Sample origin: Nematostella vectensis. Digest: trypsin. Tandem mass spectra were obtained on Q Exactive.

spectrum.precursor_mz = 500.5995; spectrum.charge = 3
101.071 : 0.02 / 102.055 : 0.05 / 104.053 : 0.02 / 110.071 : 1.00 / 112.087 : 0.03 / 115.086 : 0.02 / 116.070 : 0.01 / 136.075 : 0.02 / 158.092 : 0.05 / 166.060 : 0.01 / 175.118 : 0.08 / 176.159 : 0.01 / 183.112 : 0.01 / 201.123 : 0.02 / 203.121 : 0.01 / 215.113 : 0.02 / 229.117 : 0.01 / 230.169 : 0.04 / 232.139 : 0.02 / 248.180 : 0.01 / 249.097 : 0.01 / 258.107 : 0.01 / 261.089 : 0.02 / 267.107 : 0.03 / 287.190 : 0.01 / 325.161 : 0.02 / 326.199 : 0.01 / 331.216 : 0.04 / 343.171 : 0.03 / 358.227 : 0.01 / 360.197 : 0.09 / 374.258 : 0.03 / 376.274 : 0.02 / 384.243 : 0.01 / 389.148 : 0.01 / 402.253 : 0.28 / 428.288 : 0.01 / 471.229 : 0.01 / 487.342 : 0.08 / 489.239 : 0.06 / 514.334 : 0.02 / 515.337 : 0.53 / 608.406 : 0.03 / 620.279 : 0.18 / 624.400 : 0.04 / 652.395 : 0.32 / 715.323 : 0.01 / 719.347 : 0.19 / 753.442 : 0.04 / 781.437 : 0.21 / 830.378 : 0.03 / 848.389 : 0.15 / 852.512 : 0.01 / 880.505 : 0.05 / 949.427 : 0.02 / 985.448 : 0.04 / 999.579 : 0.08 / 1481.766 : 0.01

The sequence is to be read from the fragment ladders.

The precursor ion at m/z 500.5995 carries charge 3+, so its neutral mass is 1498.777 Da.

y series, read from the C-terminus, starting from water plus a proton (19.018):
y1 175.118: +156.100 = R
y2 232.139: +57.021 = G
y3 360.197: +128.058 = Q
y4 489.239: +129.042 = E
y5 620.279: +131.040 = M
y6 719.347: +99.068 = V
y7 848.389: +129.042 = E
y8 985.448: +137.059 = H
Beyond the last y ion, up to the whole peptide (MH+): 514.34 = unidentified residues

b series, reading in from the N-terminus, initial value a proton (1.007):
b1 331.216: +330.209 = T with the terminal +229.16
b2 402.253: +71.037 = A
b3 515.337: +113.084 = L/I
b4 652.395: +137.058 = H
b5 781.437: +129.042 = E
b6 880.505: +99.068 = V

With a calculated mass of 1498.777 Da, [+229.1629]-TAIHEVMEQGR is the matched peptide. The mass differences alone cannot distinguish L from I.

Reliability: firm
Annotation: 101.071 -> imm(Q) | 102.055 -> imm(E) | 104.053 -> imm(M) | 110.071 -> imm(H) | 112.087 -> imm(R-NH3) | 158.092 -> y1-NH3 | 175.118 -> y1 | 201.123 -> internal EV-CO | 215.113 -> y2-NH3 | 229.117 -> internal EV | 230.169 -> tag ion | 232.139 -> y2 | 249.097 -> internal HE-H2O | 258.107 -> internal EQ | 261.089 -> internal ME | 267.107 -> internal HE | 331.216 -> b1 | 343.171 -> y3-NH3 | 360.197 -> y3 | 374.258 -> a2 | 384.243 -> b2-H2O | 389.148 -> internal MEQ | 402.253 -> b2 | 471.229 -> y4-H2O | 487.342 -> a3 | 489.239 -> y4 | 515.337 -> b3 | 620.279 -> y5 | 624.400 -> a4 | 652.395 -> b4 | 719.347 -> y6 | 753.442 -> a5 | 781.437 -> b5 | 830.378 -> y7-H2O | 848.389 -> y7 | 852.512 -> a6 | 880.505 -> b6 | 985.448 -> y8